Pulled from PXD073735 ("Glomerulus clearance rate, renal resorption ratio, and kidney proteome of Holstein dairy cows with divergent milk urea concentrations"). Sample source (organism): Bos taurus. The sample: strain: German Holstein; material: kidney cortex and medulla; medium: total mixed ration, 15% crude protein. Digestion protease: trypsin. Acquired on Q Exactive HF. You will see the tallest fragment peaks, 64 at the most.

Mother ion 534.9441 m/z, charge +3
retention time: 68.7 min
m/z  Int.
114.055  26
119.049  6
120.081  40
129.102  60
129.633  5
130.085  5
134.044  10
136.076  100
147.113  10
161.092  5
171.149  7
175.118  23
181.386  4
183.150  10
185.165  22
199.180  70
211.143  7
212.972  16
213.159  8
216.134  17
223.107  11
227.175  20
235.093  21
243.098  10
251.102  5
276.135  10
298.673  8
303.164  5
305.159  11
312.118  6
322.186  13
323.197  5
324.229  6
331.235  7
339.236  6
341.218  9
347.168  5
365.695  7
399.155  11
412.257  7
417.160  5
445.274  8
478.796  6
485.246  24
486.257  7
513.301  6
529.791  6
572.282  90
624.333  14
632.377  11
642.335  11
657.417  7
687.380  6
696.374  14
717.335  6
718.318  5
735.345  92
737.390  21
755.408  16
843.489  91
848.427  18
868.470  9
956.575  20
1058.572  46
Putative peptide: [Acetyl]-AESSKPILYSYFR - 99%
Molecular formula: C75H111N17O22; Monoisotopic mass: 1601.8090 Da; Cleavages seen: 10 of 12; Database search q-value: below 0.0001; From protein: Glutathione S-transferase zeta 1 (GSTZ1, A0A3Q1M3V2); Protein positions: 2-14
Peak annotations: b1 (114.055), Imm-F (120.081), Imm-Y (136.076), y1 (175.118), int PI-CO (183.150), int IL-CO (199.180), int PI (211.143), int SK (216.134), int YS-CO (223.107), int IL (227.175), b2 (243.098), int YS (251.102), int SSK (303.164), y2-NH3 (305.159), b3-H2O (312.118), y2 (322.186), int PIL (324.229), int KPI (339.236), b4-H2O (399.155), b4 (417.160), y3 (485.246), y8^2 (529.791), y4 (572.282), y5-H2O (717.335), y5-NH3 (718.318), y5 (735.345), b7-H2O (737.390), b7 (755.408), y6 (848.427), b8 (868.470), y8 (1058.572)